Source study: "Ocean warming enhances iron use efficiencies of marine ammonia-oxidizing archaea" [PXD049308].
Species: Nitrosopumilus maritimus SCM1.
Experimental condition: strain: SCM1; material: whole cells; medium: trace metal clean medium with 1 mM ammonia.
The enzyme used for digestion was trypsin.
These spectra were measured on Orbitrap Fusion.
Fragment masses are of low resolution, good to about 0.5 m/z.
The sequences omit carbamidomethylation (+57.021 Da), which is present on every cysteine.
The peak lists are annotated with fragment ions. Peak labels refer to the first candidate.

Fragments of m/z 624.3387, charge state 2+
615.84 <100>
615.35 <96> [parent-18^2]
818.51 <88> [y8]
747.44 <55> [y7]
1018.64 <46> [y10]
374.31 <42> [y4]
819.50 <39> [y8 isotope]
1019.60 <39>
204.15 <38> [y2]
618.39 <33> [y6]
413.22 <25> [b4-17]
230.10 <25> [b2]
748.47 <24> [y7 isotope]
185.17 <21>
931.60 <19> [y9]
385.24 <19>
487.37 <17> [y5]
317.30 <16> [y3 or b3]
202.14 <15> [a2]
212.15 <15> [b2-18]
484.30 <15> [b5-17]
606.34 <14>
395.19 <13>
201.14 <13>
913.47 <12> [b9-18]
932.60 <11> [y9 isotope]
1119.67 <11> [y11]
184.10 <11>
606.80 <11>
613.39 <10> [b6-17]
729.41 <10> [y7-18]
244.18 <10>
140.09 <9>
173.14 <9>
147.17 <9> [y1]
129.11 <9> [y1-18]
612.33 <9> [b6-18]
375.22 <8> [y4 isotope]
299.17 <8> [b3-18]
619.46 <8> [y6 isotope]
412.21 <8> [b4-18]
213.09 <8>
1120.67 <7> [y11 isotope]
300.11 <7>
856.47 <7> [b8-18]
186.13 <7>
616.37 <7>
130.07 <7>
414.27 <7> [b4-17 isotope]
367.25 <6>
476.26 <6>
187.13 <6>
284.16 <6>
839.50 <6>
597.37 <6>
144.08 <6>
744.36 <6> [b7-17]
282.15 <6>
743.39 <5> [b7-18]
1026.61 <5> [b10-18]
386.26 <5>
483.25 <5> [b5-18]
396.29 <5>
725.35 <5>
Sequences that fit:
1. QTSLAEMLGLGK (confident, 99%)
Mods: none; Theoretical neutral mass: 1246.6591 Da; Bonds covered: 10 of 11; Protein match: DUF83 domain-containing protein (Nmar_1701, A9A2S0); Location: 202-213